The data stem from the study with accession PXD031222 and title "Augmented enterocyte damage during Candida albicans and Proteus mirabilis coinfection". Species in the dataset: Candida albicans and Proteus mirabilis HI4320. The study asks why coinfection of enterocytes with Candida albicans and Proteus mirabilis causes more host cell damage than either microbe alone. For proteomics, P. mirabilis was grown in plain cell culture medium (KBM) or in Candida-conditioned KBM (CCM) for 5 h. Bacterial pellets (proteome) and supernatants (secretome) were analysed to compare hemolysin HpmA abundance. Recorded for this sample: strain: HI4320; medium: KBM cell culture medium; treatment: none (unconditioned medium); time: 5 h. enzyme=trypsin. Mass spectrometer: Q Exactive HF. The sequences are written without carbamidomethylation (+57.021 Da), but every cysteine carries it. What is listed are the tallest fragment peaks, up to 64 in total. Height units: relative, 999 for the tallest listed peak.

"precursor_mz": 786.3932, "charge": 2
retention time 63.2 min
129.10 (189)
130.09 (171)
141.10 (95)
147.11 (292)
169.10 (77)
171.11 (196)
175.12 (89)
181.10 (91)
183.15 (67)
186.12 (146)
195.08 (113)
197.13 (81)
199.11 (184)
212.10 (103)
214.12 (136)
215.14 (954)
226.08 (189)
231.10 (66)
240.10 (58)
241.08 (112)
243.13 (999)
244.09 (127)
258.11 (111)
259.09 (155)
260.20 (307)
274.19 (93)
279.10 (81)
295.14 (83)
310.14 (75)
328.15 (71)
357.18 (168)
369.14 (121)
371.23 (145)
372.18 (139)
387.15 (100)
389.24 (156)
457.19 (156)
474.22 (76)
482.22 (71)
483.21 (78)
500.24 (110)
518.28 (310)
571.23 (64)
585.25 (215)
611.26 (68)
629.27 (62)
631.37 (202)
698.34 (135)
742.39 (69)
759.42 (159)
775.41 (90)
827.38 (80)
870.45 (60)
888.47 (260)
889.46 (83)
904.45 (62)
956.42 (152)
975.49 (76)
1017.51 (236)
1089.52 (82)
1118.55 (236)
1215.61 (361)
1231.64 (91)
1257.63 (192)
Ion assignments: [(129.10, "y1-H2O"), (130.09, "y1-NH3"), (147.11, "y1"), (171.11, "internal PT-CO"), (181.10, "internal PT-H2O"), (199.11, "internal PT"), (212.10, "internal NP"), (215.14, "a2"), (226.08, "internal EN-H2O"), (231.10, "internal TE"), (240.10, "internal EQ-H2O"), (241.08, "internal EE-H2O"), (243.13, "b2"), (244.09, "internal EN"), (258.11, "internal EQ"), (259.09, "internal EE"), (260.20, "y2"), (310.14, "internal PTE-H2O"), (328.15, "internal PTE"), (357.18, "b3"), (369.14, "internal EEQ-H2O"), (372.18, "internal IEE"), (387.15, "internal EEQ"), (389.24, "y3"), (457.19, "internal PTEE"), (500.24, "internal EEQI"), (518.28, "y4"), (585.25, "internal PTEEQ"), (631.37, "y5"), (742.39, "y6-NH3"), (759.42, "y6"), (870.45, "y7-H2O"), (888.47, "y7"), (1017.51, "y8"), (1118.55, "y9"), (1215.61, "y10")]
ID: LENPTEEQIEEIK - almost certain, 99%
PTMs: none | Share of listed intensity explained: 74% | Bonds covered: 11 of 12 | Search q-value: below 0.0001 | Residues the ladder does not order: L1-E2
Likely also present: NVTPANAEMQIEVR [z=2] - y1 175.12, b2 214.12, y2 274.19, y6 775.41, y7 904.45, y8 975.49, y11 1257.63